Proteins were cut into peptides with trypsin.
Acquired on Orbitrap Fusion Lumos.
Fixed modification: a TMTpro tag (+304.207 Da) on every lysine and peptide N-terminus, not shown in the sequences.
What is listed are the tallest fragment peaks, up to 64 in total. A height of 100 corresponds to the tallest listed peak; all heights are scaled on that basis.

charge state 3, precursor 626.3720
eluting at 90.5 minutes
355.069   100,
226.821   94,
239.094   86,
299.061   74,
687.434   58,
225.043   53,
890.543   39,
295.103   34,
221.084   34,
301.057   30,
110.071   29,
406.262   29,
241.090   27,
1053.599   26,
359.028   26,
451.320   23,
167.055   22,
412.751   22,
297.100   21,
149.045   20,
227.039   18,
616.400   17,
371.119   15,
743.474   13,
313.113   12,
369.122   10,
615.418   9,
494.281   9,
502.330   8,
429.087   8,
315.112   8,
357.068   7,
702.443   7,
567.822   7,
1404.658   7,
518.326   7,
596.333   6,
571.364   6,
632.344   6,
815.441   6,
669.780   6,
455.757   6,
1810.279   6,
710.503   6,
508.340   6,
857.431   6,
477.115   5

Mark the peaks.
y4 502.330
y5 615.418
y6 743.474
y7 890.543
y8 1053.599
b1 406.262
b3 616.400
b4 687.434
b5(2+) 412.751
b6(2+) 494.281
b7(2+) 567.822
imm H 110.071

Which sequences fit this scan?
TPLAHYFQLLLTR (99%)

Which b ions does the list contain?
b1, b3, b4, b5, b6 and b7.

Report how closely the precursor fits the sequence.
Theoretical m/z = 626.3705, thus error = +2.5 ppm.

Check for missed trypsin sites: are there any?
No missed cleavages.

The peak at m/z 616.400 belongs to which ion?
m/z 616.400 is identified as b3, representing the first 3 residues (TPL), charge 1+.